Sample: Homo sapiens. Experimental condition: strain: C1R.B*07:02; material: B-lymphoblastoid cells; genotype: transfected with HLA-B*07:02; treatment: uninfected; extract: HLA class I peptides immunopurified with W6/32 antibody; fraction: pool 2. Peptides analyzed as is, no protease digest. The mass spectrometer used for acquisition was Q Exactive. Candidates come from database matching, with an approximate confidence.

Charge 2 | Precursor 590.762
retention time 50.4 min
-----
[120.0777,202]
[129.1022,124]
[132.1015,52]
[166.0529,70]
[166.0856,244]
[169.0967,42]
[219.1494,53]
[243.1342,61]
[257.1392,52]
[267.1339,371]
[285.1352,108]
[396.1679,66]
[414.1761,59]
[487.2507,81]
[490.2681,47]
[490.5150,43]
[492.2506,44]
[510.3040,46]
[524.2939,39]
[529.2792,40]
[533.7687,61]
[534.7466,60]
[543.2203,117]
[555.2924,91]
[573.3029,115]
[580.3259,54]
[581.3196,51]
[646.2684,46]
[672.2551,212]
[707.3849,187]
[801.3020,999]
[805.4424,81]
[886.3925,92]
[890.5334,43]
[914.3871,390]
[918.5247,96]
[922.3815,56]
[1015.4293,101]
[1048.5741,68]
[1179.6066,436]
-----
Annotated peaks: 166.09 y1 | 267.13 y2 | 285.14 b2 | 414.18 b3 | 543.22 b4 | 672.26 b5 | 801.30 b6 | 914.39 b7 | 1015.43 b8 | 396.17 b3-H2O | 257.14 a2 | 886.39 a7 | 243.13 int(EI)
Candidate sequences:
#1 HFEEEEITF | 99%
Protein match: Phosphatidylinositol 3,4,5-trisphosphate 5-phosphatase 1 (INPP5D, Q92835)
Position in protein: 632-640
Residues whose order the peaks leave open: H1-F2